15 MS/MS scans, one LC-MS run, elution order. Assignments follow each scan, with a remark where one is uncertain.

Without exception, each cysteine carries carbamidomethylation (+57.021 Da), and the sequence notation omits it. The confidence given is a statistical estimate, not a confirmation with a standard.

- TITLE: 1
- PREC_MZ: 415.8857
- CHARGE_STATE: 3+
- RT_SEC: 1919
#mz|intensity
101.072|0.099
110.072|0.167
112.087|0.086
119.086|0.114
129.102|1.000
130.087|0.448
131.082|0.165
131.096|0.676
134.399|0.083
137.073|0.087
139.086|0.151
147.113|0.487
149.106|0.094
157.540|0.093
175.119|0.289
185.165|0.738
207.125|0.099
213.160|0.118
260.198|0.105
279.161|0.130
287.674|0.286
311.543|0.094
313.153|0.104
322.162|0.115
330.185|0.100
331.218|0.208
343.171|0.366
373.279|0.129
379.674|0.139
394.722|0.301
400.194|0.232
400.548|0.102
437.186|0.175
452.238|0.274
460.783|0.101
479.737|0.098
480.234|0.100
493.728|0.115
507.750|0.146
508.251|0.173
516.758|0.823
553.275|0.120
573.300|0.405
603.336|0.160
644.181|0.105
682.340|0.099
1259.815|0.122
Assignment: RADGKDN[+0.9840]DLLK (0.99)
Modified residues: deamidation on N7
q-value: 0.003
Organism: Physcomitrium patens
Observed mass: 1244.635 Da
Marked peaks: imm. R-NH3 (112.087); y1-H2O (129.102); y1-NH3 (130.087); y1 (147.113); y2 (260.198); b6-H2O++ (313.153); b6++ (322.162); b3 (343.171); y3 (373.279); b7++ (379.674); b4 (400.194); b8++ (437.186); y8++ (452.238); b9++ (493.728); y5 (603.336)

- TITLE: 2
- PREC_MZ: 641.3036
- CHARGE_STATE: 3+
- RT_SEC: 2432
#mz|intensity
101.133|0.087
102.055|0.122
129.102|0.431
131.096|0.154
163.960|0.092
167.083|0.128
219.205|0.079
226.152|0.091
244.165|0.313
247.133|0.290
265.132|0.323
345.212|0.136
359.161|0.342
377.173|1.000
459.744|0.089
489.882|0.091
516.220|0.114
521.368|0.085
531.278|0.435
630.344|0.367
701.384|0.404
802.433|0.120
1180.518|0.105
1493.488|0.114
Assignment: AKESGEEGQDSTAVGETPK at M+2 (0.90)
Modified residues: none
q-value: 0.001
Observed mass: 1920.889 Da (M+2 peak)
Marked peaks: imm. E (102.055); y1-H2O (129.102); y2 (244.165); y3 (345.212); b10++ (516.220); y5 (531.278); y6 (630.344); y7 (701.384); y8 (802.433)

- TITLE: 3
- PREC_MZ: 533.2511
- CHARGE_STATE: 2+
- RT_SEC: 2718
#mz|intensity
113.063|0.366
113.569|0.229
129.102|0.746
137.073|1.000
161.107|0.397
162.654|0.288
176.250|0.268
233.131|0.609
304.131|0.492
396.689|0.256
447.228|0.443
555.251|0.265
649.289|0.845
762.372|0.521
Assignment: GVM[+15.9949]LSDGQSR (0.65)
Observed mass: 1064.488 Da
Marked peaks: a2 (129.102); b3 (304.131); y4 (447.228); y6 (649.289); y7 (762.372)

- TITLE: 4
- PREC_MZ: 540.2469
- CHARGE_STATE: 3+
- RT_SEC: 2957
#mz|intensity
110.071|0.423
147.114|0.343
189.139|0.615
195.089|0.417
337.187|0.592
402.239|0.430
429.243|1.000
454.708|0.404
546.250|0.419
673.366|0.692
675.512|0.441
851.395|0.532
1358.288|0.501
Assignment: NENRGDSGDPFPGQK at M+1 (0.55)
Observed mass: 1617.719 Da (M+1 peak)
Marked peaks: y1 (147.114); y6++ (337.187); y4 (429.243); y6 (673.366)

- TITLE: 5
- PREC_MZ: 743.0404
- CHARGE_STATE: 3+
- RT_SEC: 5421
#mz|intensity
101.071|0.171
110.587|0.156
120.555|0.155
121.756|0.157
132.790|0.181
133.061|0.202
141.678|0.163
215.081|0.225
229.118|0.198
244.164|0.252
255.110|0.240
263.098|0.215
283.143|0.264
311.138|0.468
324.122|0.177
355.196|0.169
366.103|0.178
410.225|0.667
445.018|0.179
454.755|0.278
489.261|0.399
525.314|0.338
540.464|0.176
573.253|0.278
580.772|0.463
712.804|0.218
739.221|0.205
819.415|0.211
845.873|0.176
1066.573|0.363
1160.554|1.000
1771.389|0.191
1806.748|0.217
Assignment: RPISAPSQASAPDESSEEIVR at M+1 (0.60)
Observed mass: 2226.099 Da (M+1 peak)
Marked peaks: imm. Q (101.071); b8-H2O++ (410.225); b9++ (454.755); b10-H2O++ (489.261); b5 (525.314); y10++ (580.772); y7 (819.415); b11 (1066.573); y10 (1160.554)

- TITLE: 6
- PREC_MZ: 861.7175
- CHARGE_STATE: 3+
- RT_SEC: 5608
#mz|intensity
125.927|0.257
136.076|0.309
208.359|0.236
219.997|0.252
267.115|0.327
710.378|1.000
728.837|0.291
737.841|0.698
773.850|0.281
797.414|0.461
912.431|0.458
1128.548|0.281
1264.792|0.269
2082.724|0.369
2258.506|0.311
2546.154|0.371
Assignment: MYQGGAGGGEGAAPSYGGTDSPPSGAGPK at M+2 (0.60)
Observed mass: 2582.131 Da (M+2 peak)
Marked peaks: imm. Y (136.076); a2 (267.115); y8 (710.378); y16-H2O++ (728.837); y16++ (737.841); y9 (797.414); y10 (912.431)

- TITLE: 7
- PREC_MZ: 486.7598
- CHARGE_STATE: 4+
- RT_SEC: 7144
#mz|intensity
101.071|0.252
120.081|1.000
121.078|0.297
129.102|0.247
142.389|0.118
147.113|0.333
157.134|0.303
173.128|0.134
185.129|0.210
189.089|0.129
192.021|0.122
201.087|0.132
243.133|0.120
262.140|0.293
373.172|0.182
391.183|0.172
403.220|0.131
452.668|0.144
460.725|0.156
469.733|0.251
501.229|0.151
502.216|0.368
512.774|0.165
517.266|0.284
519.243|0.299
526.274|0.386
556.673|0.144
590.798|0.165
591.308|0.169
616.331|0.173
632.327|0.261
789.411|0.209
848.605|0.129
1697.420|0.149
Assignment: EAIKEHTELFLLQEDK at M+1 (0.99)
Modified residues: none
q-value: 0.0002
Organism: Physcomitrium patens
Observed mass: 1943.010 Da (M+1 peak)
Marked peaks: imm. Q (101.071); imm. F (120.081); y1-H2O (129.102); y1 (147.113); internal AI-CO (157.134); internal AI (185.129); b2 (201.087); internal EL (243.133); y2 (262.140); y3-H2O (373.172); y3 (391.183); b8-H2O++ (460.725); b8++ (469.733); y4-H2O (501.229); y4-NH3 (502.216); b9-H2O++ (517.266); y4 (519.243); b9++ (526.274); b10-H2O++ (590.798); y5 (632.327)

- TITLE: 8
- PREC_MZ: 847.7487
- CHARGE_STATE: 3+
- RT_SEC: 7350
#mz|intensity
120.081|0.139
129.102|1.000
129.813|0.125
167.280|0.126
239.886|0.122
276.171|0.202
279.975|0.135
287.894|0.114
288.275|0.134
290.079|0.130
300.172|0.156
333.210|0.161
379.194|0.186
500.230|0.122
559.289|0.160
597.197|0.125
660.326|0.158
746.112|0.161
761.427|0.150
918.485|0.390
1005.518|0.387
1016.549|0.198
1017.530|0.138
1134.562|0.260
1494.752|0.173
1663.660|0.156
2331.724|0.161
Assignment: FKPTEATLQTCEESGTDLAQSVK at M+1 (0.90)
Modified residues: only the fixed ones
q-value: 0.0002
Organism: Physcomitrium patens
Observed mass: 2540.224 Da (M+1 peak)
Marked peaks: imm. F (120.081); y1-H2O (129.102); b2 (276.171); y3 (333.210); b7-H2O++ (379.194); internal PTEAT (500.230); b10++ (559.289); y9 (918.485); y10 (1005.518); b9 (1016.549); y11 (1134.562)

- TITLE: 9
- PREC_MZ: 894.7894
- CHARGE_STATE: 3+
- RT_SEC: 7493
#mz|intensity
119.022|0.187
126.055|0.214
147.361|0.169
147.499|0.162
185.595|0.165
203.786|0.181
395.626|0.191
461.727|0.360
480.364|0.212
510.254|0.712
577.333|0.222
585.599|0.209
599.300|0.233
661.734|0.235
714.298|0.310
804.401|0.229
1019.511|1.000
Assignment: VTPPPVSVPAQSSQDATPPPEPEEPK at M+1 (0.60)
Observed mass: 2681.346 Da (M+1 peak)
Marked peaks: y8++ (461.727); y9++ (510.254); internal PPPVSV (577.333); y5 (599.300); y9 (1019.511)

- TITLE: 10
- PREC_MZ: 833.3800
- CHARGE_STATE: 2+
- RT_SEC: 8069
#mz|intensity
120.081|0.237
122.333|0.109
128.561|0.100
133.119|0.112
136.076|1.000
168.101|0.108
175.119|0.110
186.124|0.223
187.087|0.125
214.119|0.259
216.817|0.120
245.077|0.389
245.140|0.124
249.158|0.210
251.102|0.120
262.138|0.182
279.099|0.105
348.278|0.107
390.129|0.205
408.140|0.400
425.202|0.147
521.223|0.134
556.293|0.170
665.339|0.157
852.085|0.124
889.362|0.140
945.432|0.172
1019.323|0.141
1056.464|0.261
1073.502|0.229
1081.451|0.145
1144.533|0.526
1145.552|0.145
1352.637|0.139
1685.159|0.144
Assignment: EDYLAQNAFSTYDK at M+1 (0.99)
Modified residues: none
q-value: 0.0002
Organism: Physcomitrium patens
Observed mass: 1664.745 Da (M+1 peak)
Marked peaks: imm. F (120.081); imm. Y (136.076); b2 (245.077); internal DY-CO (251.102); y2 (262.138); internal DY (279.099); b3-H2O (390.129); b3 (408.140); y3 (425.202); b4 (521.223); y8 (945.432); y9-NH3 (1056.464); y10 (1144.533)

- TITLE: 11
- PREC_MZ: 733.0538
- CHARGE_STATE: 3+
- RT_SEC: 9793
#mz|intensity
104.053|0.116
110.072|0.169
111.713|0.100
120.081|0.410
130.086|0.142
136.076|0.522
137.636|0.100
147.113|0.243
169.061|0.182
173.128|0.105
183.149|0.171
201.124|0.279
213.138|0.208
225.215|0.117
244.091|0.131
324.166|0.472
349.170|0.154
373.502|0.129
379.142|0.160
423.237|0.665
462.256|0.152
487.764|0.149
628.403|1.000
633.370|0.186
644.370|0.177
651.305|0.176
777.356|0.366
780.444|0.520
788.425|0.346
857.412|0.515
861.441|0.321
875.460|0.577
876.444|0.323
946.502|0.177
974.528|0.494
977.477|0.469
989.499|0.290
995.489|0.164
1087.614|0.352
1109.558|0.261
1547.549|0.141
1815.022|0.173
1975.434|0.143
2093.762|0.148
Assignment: STHPDLPLILYASGSGGLLER at M+1 (0.90)
Modified residues: none
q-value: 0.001
Organism: Physcomitrium patens
Observed mass: 2196.140 Da (M+1 peak)
Marked peaks: imm. H (110.072); imm. Y (136.076); b9++ (487.764); y6 (644.370); b6 (651.305); y8 (788.425); b8 (861.441); y9 (875.460); y10 (946.502); b9 (974.528); b10 (1087.614); y11 (1109.558)

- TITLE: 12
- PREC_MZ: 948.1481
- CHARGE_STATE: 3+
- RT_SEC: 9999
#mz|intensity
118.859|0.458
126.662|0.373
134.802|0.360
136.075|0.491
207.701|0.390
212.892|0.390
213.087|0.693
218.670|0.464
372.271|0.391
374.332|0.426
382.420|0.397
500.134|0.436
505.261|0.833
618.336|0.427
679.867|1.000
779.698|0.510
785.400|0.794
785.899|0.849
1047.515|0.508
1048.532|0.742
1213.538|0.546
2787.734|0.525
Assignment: AGGFQEPGLDTVVPDPTISVNELPSSSK at M+1 (0.60)
Observed mass: 2841.422 Da (M+1 peak)
Marked peaks: y5 (505.261); y6 (618.336); y13++ (679.867); y15++ (785.899); y10 (1047.515)

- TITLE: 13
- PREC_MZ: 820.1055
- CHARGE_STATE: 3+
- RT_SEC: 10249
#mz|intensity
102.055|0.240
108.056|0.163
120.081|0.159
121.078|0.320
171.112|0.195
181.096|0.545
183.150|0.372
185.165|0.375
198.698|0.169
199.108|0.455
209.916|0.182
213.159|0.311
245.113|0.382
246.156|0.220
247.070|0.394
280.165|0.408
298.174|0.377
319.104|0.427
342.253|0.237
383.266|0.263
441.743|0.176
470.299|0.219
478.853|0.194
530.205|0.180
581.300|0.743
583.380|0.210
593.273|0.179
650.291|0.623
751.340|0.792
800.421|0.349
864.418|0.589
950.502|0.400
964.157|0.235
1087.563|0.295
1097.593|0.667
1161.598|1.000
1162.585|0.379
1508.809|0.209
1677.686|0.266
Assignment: VISLGIGDTTEPIPTVITGAM[+15.9949]EAR at M+1 (0.90)
Modified residues: oxidation on M21
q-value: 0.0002
Organism: Physcomitrium patens
Observed mass: 2457.295 Da (M+1 peak)
Marked peaks: imm. E (102.055); a2 (185.165); b2 (213.159); y2 (246.156); internal PTV-H2O (280.165); internal PTV (298.174); b5 (470.299); y11++ (581.300); b6 (583.380); y5 (593.273); y6 (650.291); y7 (751.340); y8-CH4SO (800.421); y8 (864.418); y11-CH4SO (1097.593); y11 (1161.598)

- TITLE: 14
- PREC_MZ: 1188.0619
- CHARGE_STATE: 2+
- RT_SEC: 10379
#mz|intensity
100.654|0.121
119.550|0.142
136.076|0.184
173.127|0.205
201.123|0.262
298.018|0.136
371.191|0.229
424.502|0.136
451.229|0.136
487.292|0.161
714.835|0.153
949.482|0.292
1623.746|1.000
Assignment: SISTYAQPGEEFDFWELQAR at M+1 (0.60)
Observed mass: 2374.109 Da (M+1 peak)
Marked peaks: imm. Y (136.076); a2 (173.127); b2 (201.123); b4-H2O (371.191); y4 (487.292); y7 (949.482); y13 (1623.746)

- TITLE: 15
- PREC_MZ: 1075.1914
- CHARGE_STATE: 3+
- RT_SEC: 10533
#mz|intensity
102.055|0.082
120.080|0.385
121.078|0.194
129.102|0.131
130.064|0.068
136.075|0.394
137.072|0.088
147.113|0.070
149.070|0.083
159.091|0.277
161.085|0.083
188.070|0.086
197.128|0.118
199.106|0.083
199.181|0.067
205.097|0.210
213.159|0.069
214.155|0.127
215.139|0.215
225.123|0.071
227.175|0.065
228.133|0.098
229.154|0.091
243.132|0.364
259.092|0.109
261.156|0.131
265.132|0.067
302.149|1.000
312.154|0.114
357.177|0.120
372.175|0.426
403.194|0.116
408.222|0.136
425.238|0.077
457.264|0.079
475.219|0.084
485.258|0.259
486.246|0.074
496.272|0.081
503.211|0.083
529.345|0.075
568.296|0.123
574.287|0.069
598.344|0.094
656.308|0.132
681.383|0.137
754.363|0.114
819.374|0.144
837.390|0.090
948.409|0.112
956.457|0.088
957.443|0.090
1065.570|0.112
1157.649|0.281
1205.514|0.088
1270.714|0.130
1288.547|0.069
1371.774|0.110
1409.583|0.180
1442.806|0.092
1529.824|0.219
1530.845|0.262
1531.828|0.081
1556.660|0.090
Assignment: IEELLTPDVLAEETLFGFEQEYTM[+15.9949]FNK at M+1 (0.99)
Modified residues: oxidation on M24
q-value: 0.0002
Observed mass: 3222.552 Da (M+1 peak)
Marked peaks: imm. E (102.055); imm. F (120.080); y1-H2O (129.102); imm. Y (136.075); y1 (147.113); a2 (215.139); b2-H2O (225.123); b2 (243.132); y2 (261.156); internal PDV (312.154); b3 (372.175); y3 (408.222); internal PDVL (425.238); a4 (457.264); b4 (485.258); internal PDVLA (496.272); b5 (598.344); y5 (656.308); b6-H2O (681.383); y6 (819.374); y7 (948.409); y9 (1205.514); y11 (1409.583); y12 (1556.660)

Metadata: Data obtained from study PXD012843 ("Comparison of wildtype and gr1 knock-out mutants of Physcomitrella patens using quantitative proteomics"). This sample is of Physcomitrium patens origin. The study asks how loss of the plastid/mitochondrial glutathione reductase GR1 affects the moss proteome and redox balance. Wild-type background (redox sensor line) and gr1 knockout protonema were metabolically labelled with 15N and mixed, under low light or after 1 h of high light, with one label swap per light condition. Conditions of this sample: material: protonema; treatment: high light; time: 1 h; mixed genotypes: wild type background (plastid roGFP2 sensor line) and gr1 knockout. The protein sample was treated with trypsin for digestion. Fragmentation by HCD; spectra measured on Q Exactive.